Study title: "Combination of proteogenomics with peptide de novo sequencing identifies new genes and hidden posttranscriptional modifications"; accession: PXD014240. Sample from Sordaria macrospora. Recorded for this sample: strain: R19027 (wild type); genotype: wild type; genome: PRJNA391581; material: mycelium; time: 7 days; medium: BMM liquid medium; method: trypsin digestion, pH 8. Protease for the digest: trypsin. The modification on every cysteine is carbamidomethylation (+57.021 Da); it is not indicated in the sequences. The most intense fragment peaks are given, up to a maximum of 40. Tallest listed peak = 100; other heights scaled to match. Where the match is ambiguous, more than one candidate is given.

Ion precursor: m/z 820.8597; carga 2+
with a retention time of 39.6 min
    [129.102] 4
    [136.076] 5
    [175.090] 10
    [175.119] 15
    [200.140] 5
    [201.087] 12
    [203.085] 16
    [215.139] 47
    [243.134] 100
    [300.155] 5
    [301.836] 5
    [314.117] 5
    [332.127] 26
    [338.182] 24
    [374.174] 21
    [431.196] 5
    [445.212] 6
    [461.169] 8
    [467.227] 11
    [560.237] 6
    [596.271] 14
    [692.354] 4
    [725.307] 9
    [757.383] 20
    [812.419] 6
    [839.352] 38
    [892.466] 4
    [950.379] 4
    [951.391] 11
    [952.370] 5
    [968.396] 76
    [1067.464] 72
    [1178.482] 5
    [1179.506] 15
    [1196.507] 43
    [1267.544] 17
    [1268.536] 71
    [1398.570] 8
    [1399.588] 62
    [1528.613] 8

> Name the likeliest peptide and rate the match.
IEMAEVENEEEYR, probability 0.99

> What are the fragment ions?
136.076 [imm. Y] | 175.090 [int. MA-CO] | 175.119 [y1] | 201.087 [int. AE] | 203.085 [int. MA] | 215.139 [a2] | 243.134 [b2] | 300.155 [int. AEV] | 314.117 [int. EMA-H2O] | 332.127 [int. EMA] | 338.182 [y2] | 374.174 [b3] | 431.196 [int. MAEV] | 445.212 [b4] | 461.169 [int. EMAE] | 467.227 [y3] | 596.271 [y4] | 725.307 [y5] | 839.352 [y6] | 950.379 [y7-H2O] | 968.396 [y7] | 1067.464 [y8] | 1196.507 [y9] | 1267.544 [y10]

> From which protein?
G domain-containing protein (SMACR_06945, A0A8S8ZGE2), residues 343 to 355.

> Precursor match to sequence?
The error is +0.8 ppm relative to the theoretical m/z of 820.8591.

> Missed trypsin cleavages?
The peptide contains none.